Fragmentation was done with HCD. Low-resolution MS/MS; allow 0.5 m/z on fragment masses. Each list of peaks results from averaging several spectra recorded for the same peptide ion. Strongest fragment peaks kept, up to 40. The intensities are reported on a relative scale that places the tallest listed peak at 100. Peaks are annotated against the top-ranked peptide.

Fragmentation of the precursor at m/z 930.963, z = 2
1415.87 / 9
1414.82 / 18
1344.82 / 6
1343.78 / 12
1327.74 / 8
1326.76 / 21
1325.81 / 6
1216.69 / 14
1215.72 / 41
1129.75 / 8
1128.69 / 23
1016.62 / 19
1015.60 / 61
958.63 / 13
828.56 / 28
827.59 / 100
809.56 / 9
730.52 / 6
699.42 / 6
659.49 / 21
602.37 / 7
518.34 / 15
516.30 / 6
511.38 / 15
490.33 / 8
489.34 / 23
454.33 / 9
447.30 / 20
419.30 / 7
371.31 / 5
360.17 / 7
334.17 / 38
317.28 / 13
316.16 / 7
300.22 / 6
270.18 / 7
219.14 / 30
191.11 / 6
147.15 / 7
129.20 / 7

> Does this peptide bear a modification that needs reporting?
Yes (oxidation on M1).

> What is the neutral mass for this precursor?
In daltons, 1859.911, from (m/z − 1.00728) × 2.

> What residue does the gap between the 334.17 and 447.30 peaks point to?
Difference 113.13, in line with leucine or isoleucine (L/I) (residue mass 113.08).

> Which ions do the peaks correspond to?
129.20 y1-H2O+, 147.15 y1+, 191.11 a2+, 219.14 b2+, 300.22 y3-NH3+, 316.16 b3-H2O+, 317.28 y3+, 334.17 b3+, 419.30 a4+, 447.30 b4+, 489.34 y5+, 518.34 b5+, 602.37 y6+, 659.49 y7+, 730.52 y8+, 809.56 y9-H2O+, 827.59 y9+, 958.63 y10+, 1015.60 y11+, 1016.62 y11+ isotope, 1128.69 y12+, 1129.75 y12+ isotope, 1215.72 y13+, 1216.69 y13+ isotope, 1325.81 y14-H2O+, 1326.76 y14-NH3+, 1327.74 y14-NH3+ isotope, 1343.78 y14+, 1414.82 y15+, 1415.87 y15+ isotope

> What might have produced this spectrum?
M[Oxidation]ADLAQSLGMPAGLGDGLK - 99%

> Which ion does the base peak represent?
The peak at m/z 827.59 belongs to y9+, i.e. the last 9 residues (PAGLGDGLK), charge 1+.

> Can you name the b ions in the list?
b2, b3, b4 and b5.

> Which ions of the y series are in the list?
y1, y3, y5, y6, y7, y8, y9, y10, y11, y12, y13, y14 and y15.

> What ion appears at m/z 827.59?
mz=827.59; ion=y9+; description=the last 9 residues (PAGLGDGLK), charge 1+